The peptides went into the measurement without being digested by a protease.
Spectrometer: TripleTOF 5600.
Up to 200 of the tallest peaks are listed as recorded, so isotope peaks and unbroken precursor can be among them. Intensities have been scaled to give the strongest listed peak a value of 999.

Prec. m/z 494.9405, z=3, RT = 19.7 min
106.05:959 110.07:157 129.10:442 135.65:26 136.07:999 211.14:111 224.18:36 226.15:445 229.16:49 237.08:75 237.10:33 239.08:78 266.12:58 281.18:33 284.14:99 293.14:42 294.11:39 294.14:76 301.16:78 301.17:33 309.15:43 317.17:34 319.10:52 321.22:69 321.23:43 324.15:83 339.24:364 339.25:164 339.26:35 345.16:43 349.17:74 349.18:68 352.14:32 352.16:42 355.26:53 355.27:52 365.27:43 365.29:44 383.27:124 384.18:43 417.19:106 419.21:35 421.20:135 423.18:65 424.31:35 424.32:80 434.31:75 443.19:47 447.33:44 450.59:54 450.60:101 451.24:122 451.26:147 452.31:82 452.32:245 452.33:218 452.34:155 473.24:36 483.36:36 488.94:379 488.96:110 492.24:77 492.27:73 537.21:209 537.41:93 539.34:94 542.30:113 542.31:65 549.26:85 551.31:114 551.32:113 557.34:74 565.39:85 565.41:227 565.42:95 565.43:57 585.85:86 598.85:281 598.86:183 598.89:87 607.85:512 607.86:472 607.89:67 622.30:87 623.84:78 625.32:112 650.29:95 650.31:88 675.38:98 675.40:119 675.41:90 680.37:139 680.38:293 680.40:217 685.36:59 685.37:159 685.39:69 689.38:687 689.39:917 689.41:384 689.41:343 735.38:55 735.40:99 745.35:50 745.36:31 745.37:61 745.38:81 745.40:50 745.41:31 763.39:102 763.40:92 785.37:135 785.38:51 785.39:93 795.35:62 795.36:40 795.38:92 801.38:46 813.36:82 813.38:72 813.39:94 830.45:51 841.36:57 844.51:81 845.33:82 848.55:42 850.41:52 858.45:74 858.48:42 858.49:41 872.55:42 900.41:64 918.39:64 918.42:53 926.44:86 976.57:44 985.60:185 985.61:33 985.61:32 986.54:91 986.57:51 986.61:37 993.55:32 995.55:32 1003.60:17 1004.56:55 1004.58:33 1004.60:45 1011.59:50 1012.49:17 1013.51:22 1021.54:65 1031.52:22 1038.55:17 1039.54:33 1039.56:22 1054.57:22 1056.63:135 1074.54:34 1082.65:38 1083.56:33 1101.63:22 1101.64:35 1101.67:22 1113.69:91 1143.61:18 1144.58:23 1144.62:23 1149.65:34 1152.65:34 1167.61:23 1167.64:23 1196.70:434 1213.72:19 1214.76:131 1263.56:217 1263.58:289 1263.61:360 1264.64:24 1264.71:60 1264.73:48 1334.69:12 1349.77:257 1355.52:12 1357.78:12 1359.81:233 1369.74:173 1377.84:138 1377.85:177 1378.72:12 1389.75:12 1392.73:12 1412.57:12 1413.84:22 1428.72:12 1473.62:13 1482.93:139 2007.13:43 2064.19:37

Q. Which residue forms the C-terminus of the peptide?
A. It is serine (S).

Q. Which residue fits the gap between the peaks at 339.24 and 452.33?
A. The gap is 113.09, which matches leucine or isoleucine (L/I), residue mass 113.08.

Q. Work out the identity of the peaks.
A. 136.07 is imm Y, 106.05 is y1, 689.39 is b12++, 607.85 is b11++, 1196.70 is b11-H2O, 488.94 is prec-H2O+++, 339.24 is b3, 680.38 is b12-H2O++, 598.85 is b11-H2O++, 1359.81 is b12-H2O, 565.41 is b5, 452.33 is b4, 985.60 is b8, 1369.74 is y12, 685.37 is y12++, 1056.63 is b9, 421.20 is int(PWH), 211.14 is b2, 537.41 is a5, 1113.69 is b10, 650.31 is int(PWHAGT), 549.26 is int(PWHAG), 424.32 is a4, 492.24 is int(PWHA), 434.31 is b4-H2O, 557.34 is b10++, 321.22 is b3-H2O, 900.41 is y8-H2O, 266.12 is int(HAG), 918.42 is y8, 355.27 is int(KIL), 848.55 is b7, 352.14 is y3-H2O, 1144.58 is y10, 1031.52 is y9, 1013.51 is y9-H2O

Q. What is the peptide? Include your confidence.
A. IPKILPWHAGTYS
Confidence: very strong, 99%
Alternative assignments: -